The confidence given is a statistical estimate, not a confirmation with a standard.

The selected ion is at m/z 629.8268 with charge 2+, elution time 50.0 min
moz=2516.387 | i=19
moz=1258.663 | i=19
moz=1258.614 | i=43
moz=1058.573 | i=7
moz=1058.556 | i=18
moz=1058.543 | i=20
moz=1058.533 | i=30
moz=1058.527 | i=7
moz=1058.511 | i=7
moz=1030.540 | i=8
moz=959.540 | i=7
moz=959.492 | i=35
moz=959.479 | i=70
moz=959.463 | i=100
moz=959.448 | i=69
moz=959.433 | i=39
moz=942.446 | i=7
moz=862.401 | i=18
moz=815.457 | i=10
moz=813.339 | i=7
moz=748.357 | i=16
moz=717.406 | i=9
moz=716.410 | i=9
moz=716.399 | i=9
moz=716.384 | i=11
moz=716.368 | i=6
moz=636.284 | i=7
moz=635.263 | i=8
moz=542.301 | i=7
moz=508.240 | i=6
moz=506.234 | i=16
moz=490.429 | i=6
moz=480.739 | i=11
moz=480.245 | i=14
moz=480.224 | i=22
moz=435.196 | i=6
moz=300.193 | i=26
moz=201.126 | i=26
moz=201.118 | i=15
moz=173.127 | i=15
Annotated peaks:
  173.127 a2+
  201.126 b2+
  300.193 b3+
  435.196 y3+
  506.234 y4+
  748.357 y6+
  862.401 y7+
  942.446 y8-NH3+
  959.463 y8+
  1058.533 y9+
Peptide: TVVPNLEAQC(cam)K
Confidence: 0.99
Mods: carbamidomethylation on C10
Elemental formula: C53H91N15O18S
Share of listed intensity explained: 33%
Cleavages seen: 6 of 10
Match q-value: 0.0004
Species: Fasciola hepatica
Precursor neutral mass: 1257.639 Da

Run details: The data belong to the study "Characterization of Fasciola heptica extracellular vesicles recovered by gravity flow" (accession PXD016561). Biological source: Fasciola hepatica. Extracellular vesicles from 5 h adult worm excretory-secretory culture, concentrated by gravity flow dialysis (1000 kDa) and 0.2 µm filtered; in-solution trypsin digestion, C18 stage tip, nanoLC-ESI-MS/MS on Orbitrap Fusion, Mascot/Scaffold search. Sample details: material: extracellular vesicles from excretory-secretory products; time: adult stage, 5 h culture; extract: gravity flow dialysis isolation. Protease: trypsin.